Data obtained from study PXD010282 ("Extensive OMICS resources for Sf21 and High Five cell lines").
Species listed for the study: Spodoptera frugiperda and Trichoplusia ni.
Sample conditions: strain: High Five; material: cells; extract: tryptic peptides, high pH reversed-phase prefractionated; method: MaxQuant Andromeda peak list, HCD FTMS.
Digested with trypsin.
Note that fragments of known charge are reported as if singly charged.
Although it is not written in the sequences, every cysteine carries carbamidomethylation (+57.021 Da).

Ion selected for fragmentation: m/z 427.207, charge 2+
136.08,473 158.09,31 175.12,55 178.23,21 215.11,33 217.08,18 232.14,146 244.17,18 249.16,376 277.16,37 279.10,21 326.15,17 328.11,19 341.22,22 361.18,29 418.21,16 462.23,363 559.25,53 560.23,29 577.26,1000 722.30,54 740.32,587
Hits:
  LYDTEGR (0.99)
Monoisotopic mass: 852.3977 Da
Measured neutral mass: 852.399 Da
Residues whose order the peaks leave open: none
Peak assignments: imm(Y) (136.08), y1-NH3 (158.09), y1 (175.12), y2-NH3 (215.11), DT internal (217.08), y2 (232.14), a2 (249.16), b2 (277.16), YD internal (279.10), y3 (361.18), y4 (462.23), y5-H2O (559.25), y5-NH3 (560.23), y5 (577.26), y6-H2O (722.30), y6 (740.32)